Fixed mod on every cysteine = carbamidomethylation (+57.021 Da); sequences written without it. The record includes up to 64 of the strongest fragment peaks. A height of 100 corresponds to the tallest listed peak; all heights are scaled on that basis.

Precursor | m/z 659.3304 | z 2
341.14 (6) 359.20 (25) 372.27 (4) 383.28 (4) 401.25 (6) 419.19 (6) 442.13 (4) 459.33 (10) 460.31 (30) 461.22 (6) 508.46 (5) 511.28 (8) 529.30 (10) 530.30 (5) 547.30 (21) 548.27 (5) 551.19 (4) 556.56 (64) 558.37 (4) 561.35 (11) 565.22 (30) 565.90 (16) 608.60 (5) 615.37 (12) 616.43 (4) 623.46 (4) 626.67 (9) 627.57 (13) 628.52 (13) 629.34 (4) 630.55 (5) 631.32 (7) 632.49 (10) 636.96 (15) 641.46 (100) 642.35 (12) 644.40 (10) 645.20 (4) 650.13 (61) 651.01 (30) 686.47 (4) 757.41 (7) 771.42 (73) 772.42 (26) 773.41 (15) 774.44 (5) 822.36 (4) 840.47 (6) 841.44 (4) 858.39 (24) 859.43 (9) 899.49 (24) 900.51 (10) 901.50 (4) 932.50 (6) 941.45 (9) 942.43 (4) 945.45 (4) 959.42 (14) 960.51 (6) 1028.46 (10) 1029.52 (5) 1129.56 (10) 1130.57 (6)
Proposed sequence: TSTEQPLTTPDK
ID confidence: 99%
Modifications: none; Formula: C55H92N14O23; Calculated monoisotopic mass: 1316.6460 Da; Precursor error: +0.2 ppm; Share of listed intensity explained: 53%; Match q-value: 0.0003; Measured neutral mass: 1316.646 Da; Cleavage: one end was not made by the enzyme; Order not shown by the fragments: T1-S2, P10-K12
Peaks accounted for:
341.14 (6)(y3-H2O) 359.20 (25)(y3) 372.27 (4)(?) 383.28 (4)(?) 401.25 (6)(b4-H2O) 419.19 (6)(b4) 442.13 (4)(?) 459.33 (10)(?) 460.31 (30)(y4) 461.22 (6)(y4 isotope) 508.46 (5)(?) 511.28 (8)(?) 529.30 (10)(b5-H2O) 530.30 (5)(?) 547.30 (21)(b5) 548.27 (5)(b5 isotope) 551.19 (4)(?) 556.56 (64)(?) 558.37 (4)(?) 561.35 (11)(y5) 565.22 (30)(y10 2+) 565.90 (16)(?) 608.60 (5)(?) 615.37 (12)(?) 616.43 (4)(?) 623.46 (4)(?) 626.67 (9)(?) 627.57 (13)(?) 628.52 (13)(?) 629.34 (4)(?) 630.55 (5)(?) 631.32 (7)(?) 632.49 (10)(?) 636.96 (15)(?) 641.46 (100)(?) 642.35 (12)(?) 644.40 (10)(b6) 645.20 (4)(b6 isotope) 650.13 (61)(precursor-H2O 2+) 651.01 (30)(?) 686.47 (4)(?) 757.41 (7)(b7) 771.42 (73)(y7) 772.42 (26)(y7 isotope) 773.41 (15)(?) 774.44 (5)(?) 822.36 (4)(?) 840.47 (6)(b8-H2O) 841.44 (4)(?) 858.39 (24)(b8) 859.43 (9)(b8 isotope) 899.49 (24)(y8) 900.51 (10)(y8 isotope) 901.50 (4)(?) 932.50 (6)(?) 941.45 (9)(b9-H2O) 942.43 (4)(?) 945.45 (4)(?) 959.42 (14)(b9) 960.51 (6)(b9 isotope) 1028.46 (10)(y9) 1029.52 (5)(y9 isotope) 1129.56 (10)(y10) 1130.57 (6)(y10 isotope)

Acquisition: Recorded for this sample: run type: standard; material: synthetic tryptic peptide pool. Spectra were acquired by CID fragmentation; the instrument was Orbitrap Fusion ETD. The fragment scans are low resolution (about ±0.5 m/z). Sample: chemically synthesised peptides.